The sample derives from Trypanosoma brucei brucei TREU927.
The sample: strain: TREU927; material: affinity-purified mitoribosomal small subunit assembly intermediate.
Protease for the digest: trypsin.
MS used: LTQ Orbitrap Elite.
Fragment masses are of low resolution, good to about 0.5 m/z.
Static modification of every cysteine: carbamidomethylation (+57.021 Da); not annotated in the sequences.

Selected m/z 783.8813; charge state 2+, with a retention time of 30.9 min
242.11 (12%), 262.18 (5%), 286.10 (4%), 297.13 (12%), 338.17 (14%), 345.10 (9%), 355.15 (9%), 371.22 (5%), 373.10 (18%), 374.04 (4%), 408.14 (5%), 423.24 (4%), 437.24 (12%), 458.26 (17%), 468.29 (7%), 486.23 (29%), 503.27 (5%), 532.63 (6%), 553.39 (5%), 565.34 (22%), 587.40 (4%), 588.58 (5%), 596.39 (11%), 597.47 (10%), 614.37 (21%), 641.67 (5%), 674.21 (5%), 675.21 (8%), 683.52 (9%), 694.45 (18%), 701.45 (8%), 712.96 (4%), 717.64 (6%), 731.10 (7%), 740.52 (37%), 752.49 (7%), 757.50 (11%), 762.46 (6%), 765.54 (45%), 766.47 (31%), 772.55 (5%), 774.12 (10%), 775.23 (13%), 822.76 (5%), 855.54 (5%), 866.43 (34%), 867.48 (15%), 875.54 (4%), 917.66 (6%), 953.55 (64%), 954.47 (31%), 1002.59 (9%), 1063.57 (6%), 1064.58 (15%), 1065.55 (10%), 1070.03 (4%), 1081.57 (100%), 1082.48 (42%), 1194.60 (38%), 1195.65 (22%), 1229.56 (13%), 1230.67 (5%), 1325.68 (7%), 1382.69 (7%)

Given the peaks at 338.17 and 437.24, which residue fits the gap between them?
Delta = 99.07; match: valine (V) (residue mass 99.07).

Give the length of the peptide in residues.
14 amino acid residues.

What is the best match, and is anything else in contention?
SPGMIQSTAEQVYR - secure, 99%

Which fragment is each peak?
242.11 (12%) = b3, 262.18 (5%) = ?, 286.10 (4%) = ?, 297.13 (12%) = ?, 338.17 (14%) = y2, 345.10 (9%) = a4, 355.15 (9%) = b4-H2O, 371.22 (5%) = ?, 373.10 (18%) = b4, 374.04 (4%) = b4+i, 408.14 (5%) = ?, 423.24 (4%) = ?, 437.24 (12%) = y3, 458.26 (17%) = a5, 468.29 (7%) = ?, 486.23 (29%) = b5, 503.27 (5%) = ?, 532.63 (6%) = ?, 553.39 (5%) = ?, 565.34 (22%) = y4, 587.40 (4%) = ?, 588.58 (5%) = ?, 596.39 (11%) = b6-H2O, 597.47 (10%) = ?, 614.37 (21%) = b6, 641.67 (5%) = ?, 674.21 (5%) = ?, 675.21 (8%) = ?, 683.52 (9%) = ?, 694.45 (18%) = y5, 701.45 (8%) = b7, 712.96 (4%) = ?, 717.64 (6%) = ?, 731.10 (7%) = ?, 740.52 (37%) = y13²⁺, 752.49 (7%) = ?, 757.50 (11%) = ?, 762.46 (6%) = ?, 765.54 (45%) = y6, 766.47 (31%) = ?, 772.55 (5%) = ?, 774.12 (10%) = ?, 775.23 (13%) = ?, 822.76 (5%) = ?, 855.54 (5%) = b9-H2O, 866.43 (34%) = y7, 867.48 (15%) = y7+i, 875.54 (4%) = ?, 917.66 (6%) = ?, 953.55 (64%) = y8, 954.47 (31%) = y8+i, 1002.59 (9%) = b10, 1063.57 (6%) = y9-H2O, 1064.58 (15%) = y9-NH3, 1065.55 (10%) = y9-NH3+i, 1070.03 (4%) = ?, 1081.57 (100%) = y9, 1082.48 (42%) = y9+i, 1194.60 (38%) = y10, 1195.65 (22%) = y10+i, 1229.56 (13%) = b12, 1230.67 (5%) = b12+i, 1325.68 (7%) = y11, 1382.69 (7%) = y12

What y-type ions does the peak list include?
y2, y3, y4, y5, y6, y7, y8, y9, y10, y11, y12 and y13.

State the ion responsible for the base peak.
The signal at m/z 1081.57 is annotated y9: the last 9 residues (QSTAEQVYR), charge 1+.